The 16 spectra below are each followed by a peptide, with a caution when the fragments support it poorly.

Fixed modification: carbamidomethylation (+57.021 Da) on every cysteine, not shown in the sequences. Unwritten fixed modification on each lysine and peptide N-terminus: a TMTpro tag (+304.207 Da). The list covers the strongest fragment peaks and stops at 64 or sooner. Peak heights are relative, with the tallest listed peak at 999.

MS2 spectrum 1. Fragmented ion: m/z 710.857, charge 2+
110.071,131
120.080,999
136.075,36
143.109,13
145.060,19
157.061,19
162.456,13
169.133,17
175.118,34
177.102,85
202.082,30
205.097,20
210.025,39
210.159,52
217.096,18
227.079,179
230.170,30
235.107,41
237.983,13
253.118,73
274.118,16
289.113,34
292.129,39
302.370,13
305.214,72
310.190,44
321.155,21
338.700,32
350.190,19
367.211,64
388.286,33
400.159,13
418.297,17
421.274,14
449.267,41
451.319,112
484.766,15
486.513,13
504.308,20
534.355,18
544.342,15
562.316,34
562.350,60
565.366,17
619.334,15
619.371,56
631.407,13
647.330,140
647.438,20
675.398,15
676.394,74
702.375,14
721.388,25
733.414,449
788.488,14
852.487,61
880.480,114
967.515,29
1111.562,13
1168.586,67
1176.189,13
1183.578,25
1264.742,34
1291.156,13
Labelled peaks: y2 = 253.118, b2 = 449.267, b3 = 562.350, b4 = 619.371, b5 = 676.394, b6 = 733.414, b7 = 880.480, b8 = 967.515, b10 = 1111.562, b11 = 1168.586, y2-18 = 235.107, y3-18 = 292.129, b3-18 = 544.342, a2 = 421.274, a3 = 534.355, a7 = 852.487, internal-SG = 145.060, internal-GF-28 = 177.102, internal-SGG = 202.082, internal-GF = 205.097, internal-SSGG = 289.113, imm(F) = 120.080, whole tag = 305.214
Match: GSLGGGFSSGGFS
Chance of being right: 0.99

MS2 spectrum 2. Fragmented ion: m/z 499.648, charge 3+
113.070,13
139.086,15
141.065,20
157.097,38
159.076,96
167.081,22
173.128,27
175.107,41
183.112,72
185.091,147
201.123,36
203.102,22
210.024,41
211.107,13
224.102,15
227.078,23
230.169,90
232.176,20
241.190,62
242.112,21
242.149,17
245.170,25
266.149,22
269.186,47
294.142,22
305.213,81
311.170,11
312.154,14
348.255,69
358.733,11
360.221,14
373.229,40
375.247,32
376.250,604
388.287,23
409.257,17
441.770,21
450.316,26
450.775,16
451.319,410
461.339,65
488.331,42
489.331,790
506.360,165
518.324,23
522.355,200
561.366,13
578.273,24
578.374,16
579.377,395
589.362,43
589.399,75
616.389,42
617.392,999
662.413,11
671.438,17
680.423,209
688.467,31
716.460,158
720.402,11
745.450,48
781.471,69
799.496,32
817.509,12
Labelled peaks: y1 = 451.319, y2 = 522.355, y4 = 680.423, y5 = 781.471, b1 = 376.250, b2 = 489.331, b4 = 617.392, b5 = 716.460, b6 = 817.509, y4-18 = 662.413, b6-18 = 799.496, a1 = 348.255, a2 = 461.339, a4 = 589.399, a5 = 688.467, internal-SA-18 = 141.065, internal-GV = 157.097, internal-SA = 159.076, internal-VT-28 = 173.128, internal-VT-18 = 183.112, internal-VT = 201.123, internal-LAG = 242.149, whole tag = 305.213
Match: ALAGVTSAAK
Chance of being right: 0.75

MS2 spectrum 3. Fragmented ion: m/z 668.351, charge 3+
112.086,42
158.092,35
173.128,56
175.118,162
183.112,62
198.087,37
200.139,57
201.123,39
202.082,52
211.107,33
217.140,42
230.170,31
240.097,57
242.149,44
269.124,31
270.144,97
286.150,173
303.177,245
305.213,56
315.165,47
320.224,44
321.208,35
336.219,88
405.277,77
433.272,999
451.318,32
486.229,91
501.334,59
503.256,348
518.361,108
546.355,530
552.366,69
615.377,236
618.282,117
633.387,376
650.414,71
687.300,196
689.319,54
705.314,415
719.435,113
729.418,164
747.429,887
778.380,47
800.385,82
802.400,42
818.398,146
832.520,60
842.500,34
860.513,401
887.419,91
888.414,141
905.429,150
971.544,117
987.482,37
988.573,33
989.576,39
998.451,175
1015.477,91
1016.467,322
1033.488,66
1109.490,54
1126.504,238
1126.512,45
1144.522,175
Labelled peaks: y1 = 175.118, y2 = 303.177, y4 = 503.256, y5 = 618.282, y6 = 705.314, y7 = 818.398, y8 = 887.419, y9 = 1015.477, b1 = 433.272, b2 = 546.355, b3 = 633.387, b4 = 747.429, b5 = 860.513, b6 = 988.573, y1-17 = 158.092, y2-17 = 286.150, y4-17 = 486.229, y6-18 = 687.300, y7-18 = 800.385, y9-17 = 998.451, y10-17 = 1126.512, b3-18 = 615.377, b4-18 = 729.418, b5-18 = 842.500, b6-17 = 971.544, a1 = 405.277, a2 = 518.361, a4 = 719.435, a5 = 832.520, internal-IS-28 = 173.128, internal-S(-h2o)I = 183.112, internal-QS(-h2o) = 198.087, internal-IS = 201.123, internal-SN = 202.082, internal-LQ = 242.149, internal-S(-h2o)IS = 270.144, internal-ISN = 315.165, imm(R-17) = 112.086, whole tag = 305.213, b6 M+1 = 989.576
Match: QISNLQQS(-h2o)ISDAEQR
Chance of being right: 0.65

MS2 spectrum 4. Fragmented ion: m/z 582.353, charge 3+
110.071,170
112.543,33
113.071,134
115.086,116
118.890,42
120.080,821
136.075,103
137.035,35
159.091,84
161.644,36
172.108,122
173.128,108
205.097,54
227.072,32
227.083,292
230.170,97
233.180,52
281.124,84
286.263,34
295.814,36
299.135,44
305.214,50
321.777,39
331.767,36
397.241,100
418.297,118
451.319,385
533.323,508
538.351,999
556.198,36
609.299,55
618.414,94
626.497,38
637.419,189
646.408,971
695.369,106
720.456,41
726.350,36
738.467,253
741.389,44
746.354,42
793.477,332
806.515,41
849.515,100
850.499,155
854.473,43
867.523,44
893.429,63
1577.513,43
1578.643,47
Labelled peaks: y1 = 451.319, y2 = 538.351, y3 = 637.419, y4 = 738.467, b1 = 418.297, b2 = 533.323, b3 = 646.408, b4 = 793.477, b5 = 850.499, y4-18 = 720.456, a3 = 618.414, internal-FG = 205.097, imm(F) = 120.080, whole tag = 305.214
Match: IDIFGRTVSK picked at isotope +1
Chance of being right: 0.90

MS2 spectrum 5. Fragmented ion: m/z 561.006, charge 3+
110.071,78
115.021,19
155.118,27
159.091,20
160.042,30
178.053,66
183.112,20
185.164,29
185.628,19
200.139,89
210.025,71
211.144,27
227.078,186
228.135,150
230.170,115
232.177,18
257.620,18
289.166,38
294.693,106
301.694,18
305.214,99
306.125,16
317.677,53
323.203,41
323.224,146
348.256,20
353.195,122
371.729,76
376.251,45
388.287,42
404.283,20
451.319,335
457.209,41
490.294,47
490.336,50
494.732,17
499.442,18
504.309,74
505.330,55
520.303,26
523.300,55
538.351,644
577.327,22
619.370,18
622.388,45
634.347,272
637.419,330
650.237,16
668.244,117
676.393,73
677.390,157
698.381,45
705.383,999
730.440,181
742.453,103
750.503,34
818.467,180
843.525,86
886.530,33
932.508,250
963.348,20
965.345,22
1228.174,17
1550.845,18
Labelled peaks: y1 = 451.319, y2^2+ = 294.693, b3^2+ = 323.203, b4 = 742.453, b4^2+ = 371.729, imm(H) = 110.071, whole tag = 305.214
Match: RSPPPPPGHK picked at isotope +3
Chance of being right: 0.25

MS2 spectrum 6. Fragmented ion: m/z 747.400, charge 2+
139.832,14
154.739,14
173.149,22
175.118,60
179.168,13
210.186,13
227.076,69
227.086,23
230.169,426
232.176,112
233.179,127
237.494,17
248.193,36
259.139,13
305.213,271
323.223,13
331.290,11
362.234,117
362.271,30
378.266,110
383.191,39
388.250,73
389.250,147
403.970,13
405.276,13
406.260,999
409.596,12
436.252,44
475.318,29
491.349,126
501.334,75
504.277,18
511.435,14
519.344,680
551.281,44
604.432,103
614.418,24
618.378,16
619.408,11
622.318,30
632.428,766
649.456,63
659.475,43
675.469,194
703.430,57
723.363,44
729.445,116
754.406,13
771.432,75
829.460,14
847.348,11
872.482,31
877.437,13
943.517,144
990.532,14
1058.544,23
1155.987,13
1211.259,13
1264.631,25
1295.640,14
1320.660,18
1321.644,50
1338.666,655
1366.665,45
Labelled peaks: y1 = 175.118, y3 = 389.250, y4 = 504.277, y7 = 771.432, y8 = 872.482, y9 = 943.517, y10 = 1058.544, b1 = 436.252, b2 = 551.281, b3 = 622.318, b4 = 723.363, b6 = 877.437, b7 = 990.532, y2-17 = 259.139, y7-17 = 754.406, whole tag = 305.213
Match: MDATPGIDLTR
Chance of being right: 0.90

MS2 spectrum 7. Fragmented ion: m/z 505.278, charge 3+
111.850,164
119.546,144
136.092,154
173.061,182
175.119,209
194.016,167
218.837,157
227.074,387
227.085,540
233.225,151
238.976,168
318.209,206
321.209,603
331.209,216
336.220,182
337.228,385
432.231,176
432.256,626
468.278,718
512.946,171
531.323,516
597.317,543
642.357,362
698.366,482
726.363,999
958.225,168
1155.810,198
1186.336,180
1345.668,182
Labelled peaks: y1 = 175.119, y4 = 432.256, b2 = 597.317, b3 = 726.363, y6-17^2+ = 321.209, a3 = 698.366
Match: EYEELLASVR picked at isotope +1
Chance of being right: 0.20
Alternative assignments: TIDFDSLSVGR - 0.10

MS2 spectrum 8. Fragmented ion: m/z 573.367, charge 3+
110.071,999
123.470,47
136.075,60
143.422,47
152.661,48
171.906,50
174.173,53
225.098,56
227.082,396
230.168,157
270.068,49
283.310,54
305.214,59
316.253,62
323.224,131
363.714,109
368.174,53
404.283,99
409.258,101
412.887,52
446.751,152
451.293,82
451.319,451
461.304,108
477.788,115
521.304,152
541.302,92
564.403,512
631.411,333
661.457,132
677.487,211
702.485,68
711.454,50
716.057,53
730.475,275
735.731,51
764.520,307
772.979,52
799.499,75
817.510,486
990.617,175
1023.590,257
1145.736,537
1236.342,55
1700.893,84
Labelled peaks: y1 = 451.319, y2 = 564.403, y3 = 677.487, y4 = 764.520, y5^2+ = 451.293, b1 = 404.283, b2 = 461.304, b4 = 631.411, b5 = 730.475, b6 = 817.510, b7^2+ = 477.788, b8^2+ = 521.304, b6-18 = 799.499, b8-18 = 1023.590, a5 = 702.485, internal-SH = 225.098, imm(H) = 110.071, whole tag = 305.214
Match: VGLGVSHSILK
Chance of being right: 0.99

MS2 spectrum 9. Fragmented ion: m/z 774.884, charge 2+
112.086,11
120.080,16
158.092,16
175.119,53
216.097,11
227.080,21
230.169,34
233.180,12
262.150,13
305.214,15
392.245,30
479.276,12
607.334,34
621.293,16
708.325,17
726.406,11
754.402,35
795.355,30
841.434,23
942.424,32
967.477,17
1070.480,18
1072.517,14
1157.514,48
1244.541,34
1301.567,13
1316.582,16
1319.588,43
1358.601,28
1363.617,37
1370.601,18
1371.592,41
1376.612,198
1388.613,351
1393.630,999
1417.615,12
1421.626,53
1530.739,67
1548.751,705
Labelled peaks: y1 = 175.119, y2 = 262.150, y6 = 621.293, y7 = 708.325, y8 = 795.355, y9 = 942.424, y10 = 1070.480, y11 = 1157.514, b1 = 392.245, b2 = 479.276, b3 = 607.334, b4 = 754.402, b5 = 841.434, b8 = 1072.517, y1-17 = 158.092, b7-18 = 967.477, a4 = 726.406, precursor = 1548.751, imm(R-17) = 112.086, imm(F) = 120.080, whole tag = 305.214
Match: SSQFSSGSQSSR
Chance of being right: 0.90

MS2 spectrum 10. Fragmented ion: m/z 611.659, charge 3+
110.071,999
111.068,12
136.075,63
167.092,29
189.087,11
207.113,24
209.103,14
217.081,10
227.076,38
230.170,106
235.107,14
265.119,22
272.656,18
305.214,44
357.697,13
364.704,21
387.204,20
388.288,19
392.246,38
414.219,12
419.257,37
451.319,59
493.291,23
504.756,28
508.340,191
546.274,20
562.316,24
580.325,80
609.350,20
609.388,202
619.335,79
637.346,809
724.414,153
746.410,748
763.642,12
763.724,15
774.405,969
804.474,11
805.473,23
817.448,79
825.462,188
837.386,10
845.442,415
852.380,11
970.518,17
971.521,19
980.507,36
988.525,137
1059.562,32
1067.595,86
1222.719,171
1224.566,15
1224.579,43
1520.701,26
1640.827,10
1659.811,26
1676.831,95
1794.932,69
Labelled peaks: y1 = 451.319, y2 = 508.340, y3 = 609.388, y4 = 724.414, y5 = 825.462, y6 = 988.525, y7 = 1059.562, b1 = 392.246, b2 = 493.291, b3 = 580.325, b4 = 637.346, b5 = 774.405, b6 = 845.442, b7^2+ = 504.756, b9 = 1224.579, y6-18 = 970.518, b3-18 = 562.316, b4-18 = 619.335, b6-18^2+ = 414.219, b8-18^2+ = 546.274, a4 = 609.350, a5 = 746.410, a6 = 817.448, internal-TS = 189.087, internal-AY-28 = 207.113, internal-HA = 209.103, internal-TD = 217.081, internal-AY = 235.107, internal-YT = 265.119, imm(H) = 110.071, imm(Y) = 136.075, whole tag = 305.214, y6-18 M+1 = 971.521
Match: STSGHAYTDTGK
Chance of being right: 0.99

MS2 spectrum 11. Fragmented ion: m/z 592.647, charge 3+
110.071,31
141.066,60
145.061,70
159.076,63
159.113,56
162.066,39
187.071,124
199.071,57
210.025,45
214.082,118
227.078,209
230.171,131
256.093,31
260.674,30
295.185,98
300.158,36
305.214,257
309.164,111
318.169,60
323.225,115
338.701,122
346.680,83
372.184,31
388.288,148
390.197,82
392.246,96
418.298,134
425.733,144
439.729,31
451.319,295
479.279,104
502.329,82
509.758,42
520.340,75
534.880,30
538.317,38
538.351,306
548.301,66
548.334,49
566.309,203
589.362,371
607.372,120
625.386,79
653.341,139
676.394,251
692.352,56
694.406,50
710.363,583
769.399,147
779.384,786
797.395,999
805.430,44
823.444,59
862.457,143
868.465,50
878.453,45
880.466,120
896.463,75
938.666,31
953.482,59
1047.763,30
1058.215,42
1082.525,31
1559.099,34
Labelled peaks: no assignments
Match: none found

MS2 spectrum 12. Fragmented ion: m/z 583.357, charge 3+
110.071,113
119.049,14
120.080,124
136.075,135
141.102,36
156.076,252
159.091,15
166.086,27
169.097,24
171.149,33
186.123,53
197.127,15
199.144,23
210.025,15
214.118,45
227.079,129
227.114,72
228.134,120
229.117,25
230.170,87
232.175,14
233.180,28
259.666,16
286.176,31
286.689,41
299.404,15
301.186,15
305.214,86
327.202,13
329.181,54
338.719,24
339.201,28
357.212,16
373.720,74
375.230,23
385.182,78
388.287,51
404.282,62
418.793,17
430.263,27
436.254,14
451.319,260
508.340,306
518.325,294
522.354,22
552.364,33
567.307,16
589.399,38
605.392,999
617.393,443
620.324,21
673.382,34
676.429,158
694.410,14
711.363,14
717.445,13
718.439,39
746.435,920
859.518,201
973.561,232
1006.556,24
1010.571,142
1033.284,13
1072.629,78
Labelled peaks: y1 = 451.319, y2 = 508.340, y3 = 605.392, y4 = 676.429, y4^2+ = 338.719, b1 = 404.282, b2 = 518.325, b3 = 617.393, b4 = 746.435, b5 = 859.518, b6 = 973.561, b7 = 1072.629, a3 = 589.399, a4 = 718.439, internal-AP-28 = 141.102, internal-AP = 169.097, internal-NV-28 = 186.123, internal-NV = 214.118, internal-IN = 228.134, internal-VE = 229.117, internal-INV = 327.202, whole tag = 305.214
Match: VNVEINVAPGK
Chance of being right: 0.99

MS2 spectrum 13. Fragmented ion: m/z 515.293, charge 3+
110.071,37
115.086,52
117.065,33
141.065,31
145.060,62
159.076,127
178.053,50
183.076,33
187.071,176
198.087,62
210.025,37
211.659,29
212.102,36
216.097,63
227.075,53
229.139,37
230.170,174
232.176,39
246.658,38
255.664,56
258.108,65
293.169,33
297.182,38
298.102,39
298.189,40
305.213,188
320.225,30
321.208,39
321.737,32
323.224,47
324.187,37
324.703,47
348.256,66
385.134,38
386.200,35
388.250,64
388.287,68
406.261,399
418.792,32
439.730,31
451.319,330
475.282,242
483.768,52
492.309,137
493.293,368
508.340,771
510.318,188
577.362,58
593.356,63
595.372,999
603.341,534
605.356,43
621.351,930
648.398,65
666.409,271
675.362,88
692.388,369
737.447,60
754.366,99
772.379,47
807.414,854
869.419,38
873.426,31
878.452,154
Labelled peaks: y1 = 451.319, y2 = 508.340, y3 = 595.372, y3^2+ = 298.189, y4 = 666.409, y5 = 737.447, b1 = 406.261, b2 = 493.293, b3 = 621.351, b4 = 692.388, b5 = 807.414, b6 = 878.452, y3-18 = 577.362, y4-18 = 648.398, y4-18^2+ = 324.703, b2-18 = 475.282, b3-18 = 603.341, b4-17 = 675.362, a3 = 593.356, internal-SG-28 = 117.065, internal-AS-18 = 141.065, internal-SG = 145.060, internal-AS = 159.076, internal-AD = 187.071, internal-SQ-18 = 198.087, internal-SQ = 216.097, internal-ADA = 258.108, whole tag = 305.213
Match: TSQADAASGK
Chance of being right: 0.99

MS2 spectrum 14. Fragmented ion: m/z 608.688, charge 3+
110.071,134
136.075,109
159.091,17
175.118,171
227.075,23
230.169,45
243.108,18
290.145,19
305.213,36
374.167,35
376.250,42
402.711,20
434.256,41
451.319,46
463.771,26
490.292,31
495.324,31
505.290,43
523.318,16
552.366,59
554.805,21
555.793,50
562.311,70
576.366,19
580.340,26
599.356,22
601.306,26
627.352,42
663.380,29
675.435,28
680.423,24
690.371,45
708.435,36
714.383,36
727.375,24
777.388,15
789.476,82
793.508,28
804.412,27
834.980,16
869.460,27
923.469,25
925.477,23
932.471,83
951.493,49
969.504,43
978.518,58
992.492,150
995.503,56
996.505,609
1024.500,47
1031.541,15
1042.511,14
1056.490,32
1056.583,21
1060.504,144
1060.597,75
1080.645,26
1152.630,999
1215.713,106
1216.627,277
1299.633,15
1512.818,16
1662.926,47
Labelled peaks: y1 = 451.319, y2 = 552.366, y3 = 680.423, y4 = 793.508, b1 = 434.256, b2 = 562.311, b3 = 690.371, b4 = 804.412, b5 = 932.471, b6 = 1031.541, whole tag = 305.213
Match: EQQNQVLQTK
Chance of being right: 0.90

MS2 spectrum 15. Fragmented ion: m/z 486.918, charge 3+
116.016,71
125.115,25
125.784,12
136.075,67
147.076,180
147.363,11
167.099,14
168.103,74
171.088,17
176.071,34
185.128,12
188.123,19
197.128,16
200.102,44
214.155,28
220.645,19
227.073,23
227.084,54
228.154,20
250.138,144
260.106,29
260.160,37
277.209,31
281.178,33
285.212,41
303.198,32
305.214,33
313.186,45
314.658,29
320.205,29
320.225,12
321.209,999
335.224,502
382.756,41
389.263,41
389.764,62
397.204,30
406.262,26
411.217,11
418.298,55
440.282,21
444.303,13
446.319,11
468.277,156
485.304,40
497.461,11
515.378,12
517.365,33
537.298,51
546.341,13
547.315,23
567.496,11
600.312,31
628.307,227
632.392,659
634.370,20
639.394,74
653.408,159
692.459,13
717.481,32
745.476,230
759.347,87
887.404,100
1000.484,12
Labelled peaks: y1 = 147.076, y2 = 260.160, b1 = 468.277, b2 = 628.307, b3 = 759.347, b4 = 887.404, b5 = 1000.484, a1 = 440.282, a2 = 600.312, imm(Y) = 136.075, whole tag = 305.214
Match: YCMQLAQIQ
Chance of being right: 0.99

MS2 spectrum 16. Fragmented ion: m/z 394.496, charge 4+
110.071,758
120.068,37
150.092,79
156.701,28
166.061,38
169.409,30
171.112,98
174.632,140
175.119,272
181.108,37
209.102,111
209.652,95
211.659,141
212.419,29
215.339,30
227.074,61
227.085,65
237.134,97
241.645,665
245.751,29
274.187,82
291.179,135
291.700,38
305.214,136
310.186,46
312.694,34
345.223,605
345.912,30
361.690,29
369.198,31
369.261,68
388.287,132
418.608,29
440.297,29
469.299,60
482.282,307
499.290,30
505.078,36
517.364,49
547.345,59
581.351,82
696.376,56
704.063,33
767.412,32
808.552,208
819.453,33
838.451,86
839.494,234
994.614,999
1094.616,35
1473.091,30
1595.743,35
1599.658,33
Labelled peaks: y1 = 175.119, y2 = 274.187, y3 = 345.223, y4 = 482.282, y4^2+ = 241.645, y5 = 581.351, y5^2+ = 291.179, y6 = 696.376, y7 = 767.412, y8 = 838.451, b1^2+ = 369.261, b2 = 808.552, b3^2+ = 440.297, b4 = 994.614, b5^2+ = 547.345, internal-AV = 171.112, internal-HA-28 = 181.108, internal-HA = 209.102, internal-VH = 237.134, imm(H) = 110.071, whole tag = 305.214
Match: KAADVHAVR
Chance of being right: 0.75

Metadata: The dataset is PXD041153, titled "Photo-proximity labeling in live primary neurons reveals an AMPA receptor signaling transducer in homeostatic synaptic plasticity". Source organism: Rattus norvegicus. Cleavage enzyme: trypsin. The measurements were made on Orbitrap Exploris 480. Charge deconvolution was applied to those fragments whose charge was readable.